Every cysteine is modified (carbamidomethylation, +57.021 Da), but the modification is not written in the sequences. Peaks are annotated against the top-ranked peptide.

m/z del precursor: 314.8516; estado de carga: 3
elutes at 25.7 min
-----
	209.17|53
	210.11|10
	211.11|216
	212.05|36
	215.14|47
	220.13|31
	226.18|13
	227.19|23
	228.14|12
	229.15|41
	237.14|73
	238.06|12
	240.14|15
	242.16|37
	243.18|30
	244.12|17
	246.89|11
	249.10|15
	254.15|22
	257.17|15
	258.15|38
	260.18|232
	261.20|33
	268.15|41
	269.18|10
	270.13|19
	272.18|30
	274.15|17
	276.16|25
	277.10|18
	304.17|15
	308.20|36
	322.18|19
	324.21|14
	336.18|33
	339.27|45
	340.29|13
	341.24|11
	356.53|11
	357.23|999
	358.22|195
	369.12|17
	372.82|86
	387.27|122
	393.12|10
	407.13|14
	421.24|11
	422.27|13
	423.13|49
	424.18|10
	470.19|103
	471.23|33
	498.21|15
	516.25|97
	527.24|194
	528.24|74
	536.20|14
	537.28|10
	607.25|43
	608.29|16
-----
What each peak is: 372.82 = y_6^2 | 423.13 = y_3 | 607.25 = y_5 | 258.15 = y_2-H2O | 308.20 = a_3 | 336.18 = b_3 | 276.16 = y_2 | 608.29 = y_5 M+1 | 424.18 = y_3 M+1
Suggested sequence: VVHAIFEK - 90%
Molecular formula: C45H71N11O11; Precursor mass error: -0.5 ppm; Backbone bonds with an ion: 4 of 7; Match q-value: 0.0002; Source protein: Uncharacterized protein YbxB (ybxB, P37872); Protein positions: 142-149; Organism: Bacillus subtilis; Observed mass: 941.533 Da; Stretches of unproven order: A4-I5, E7-K8

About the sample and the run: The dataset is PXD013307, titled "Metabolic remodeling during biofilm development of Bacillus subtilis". organism=Bacillus subtilis subsp. subtilis NCIB 3610 = ATCC 6051 = DSM 10. The sample: strain: NCIB 3610; material: pellicle biofilm cells; time: 28 h. Cleaved with trypsin. Method used for fragmentation: HCD. Fragment masses are of low resolution, good to about 0.5 m/z.